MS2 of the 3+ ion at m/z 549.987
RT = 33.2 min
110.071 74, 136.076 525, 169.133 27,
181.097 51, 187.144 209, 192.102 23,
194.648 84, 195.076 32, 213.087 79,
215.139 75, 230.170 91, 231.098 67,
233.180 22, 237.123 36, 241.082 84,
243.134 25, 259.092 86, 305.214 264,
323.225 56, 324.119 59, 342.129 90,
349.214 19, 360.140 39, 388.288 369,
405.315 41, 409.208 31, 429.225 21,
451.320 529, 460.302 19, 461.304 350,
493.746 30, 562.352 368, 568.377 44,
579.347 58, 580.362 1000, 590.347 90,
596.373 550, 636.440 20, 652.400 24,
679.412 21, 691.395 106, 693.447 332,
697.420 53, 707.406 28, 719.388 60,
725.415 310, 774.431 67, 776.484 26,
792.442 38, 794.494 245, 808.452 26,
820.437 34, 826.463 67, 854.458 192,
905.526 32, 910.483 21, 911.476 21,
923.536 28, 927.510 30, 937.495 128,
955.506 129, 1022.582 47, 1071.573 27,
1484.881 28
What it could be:
- YK[+304.2071]EETIEK[+304.2071], firm, 99%
Chemical formula: C62[13C]14H124N12[15N]4O23 | Share of listed intensity explained: 76% | Observed mass: 1646.939 Da
Marked peaks:
Imm-Y: 136.076
int TI-28: 187.144
int ET-18: 213.087
int TI: 215.139
int ET: 231.098
int EE-18: 241.082
int IE: 243.134
int EE: 259.092
tag ion: 305.214
int EET-18: 342.129
int EET: 360.140
y1: 451.320
y2-18: 562.352
a2: 568.377
b2-17: 579.347
y2: 580.362
b2: 596.373
int K[+304.2071]EE: 691.395
y3: 693.447
a3: 697.420
b3-18: 707.406
b3: 725.415
y4-18: 776.484
int K[+304.2071]EET: 792.442
y4: 794.494
a4: 826.463
b4: 854.458
y5-18: 905.526
y5: 923.536
a5: 927.510
b5-18: 937.495
b5: 955.506
y7: 1484.881

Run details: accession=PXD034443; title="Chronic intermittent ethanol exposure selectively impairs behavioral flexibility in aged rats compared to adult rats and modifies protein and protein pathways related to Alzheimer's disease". This one is from Rattus norvegicus. Recorded for this sample: material: hippocampus; time: young adult (8 weeks old at start); tmt mix: ethanol gavage and water gavage rats; fraction: 16. Proteins were subjected to digestion with trypsin. Instrument | Q Exactive HF.